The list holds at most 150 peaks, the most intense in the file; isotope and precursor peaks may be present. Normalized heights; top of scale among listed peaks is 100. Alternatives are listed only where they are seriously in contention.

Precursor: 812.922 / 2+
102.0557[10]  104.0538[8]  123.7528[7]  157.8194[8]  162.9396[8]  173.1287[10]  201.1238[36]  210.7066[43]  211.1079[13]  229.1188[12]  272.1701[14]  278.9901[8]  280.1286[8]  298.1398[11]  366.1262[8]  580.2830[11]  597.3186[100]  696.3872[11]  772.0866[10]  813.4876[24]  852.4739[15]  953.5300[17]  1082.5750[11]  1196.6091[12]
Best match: EVSLNETGVVPPMPR
Reliability: high
Lower-ranked matches: nothing close
Mods: none | Elemental formula: C70H117N19O23S | Calculated monoisotopic mass: 1623.8290 Da | Explained intensity: 68% | Protein's organism: Cupriavidus necator | Observed mass: 1623.829 Da | Order taken from the database: E1-V2, S3-L4, G8-V9, P11-M13, P14-R15
Assignments:
y5: 597.32
a2: 201.12
y9: 953.53
y8: 852.47
y2: 272.17
b2-H2O: 211.11
y11: 1196.61
b2: 229.12
y10: 1082.58
b3-H2O: 298.14
y5-NH3: 580.28
y6: 696.39
a1: 102.06
Imm-M: 104.05

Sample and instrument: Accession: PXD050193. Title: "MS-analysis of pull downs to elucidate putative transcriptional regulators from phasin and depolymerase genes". The biological source of the sample is Cupriavidus necator H16. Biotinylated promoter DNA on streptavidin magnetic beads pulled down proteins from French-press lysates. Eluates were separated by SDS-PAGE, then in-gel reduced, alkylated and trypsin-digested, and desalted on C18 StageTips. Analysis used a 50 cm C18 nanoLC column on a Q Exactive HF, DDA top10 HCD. The sample: strain: Re2058/pCB113 (derived from H16); material: promoter pull-down eluate from crude protein extract; medium: mineral salts medium with canola oil and urea; treatment: promoter DNA pull-down. Proteolysis: trypsin. The instrument was Q Exactive HF. The software merged each recognised isotope cluster into one peak at charge 1.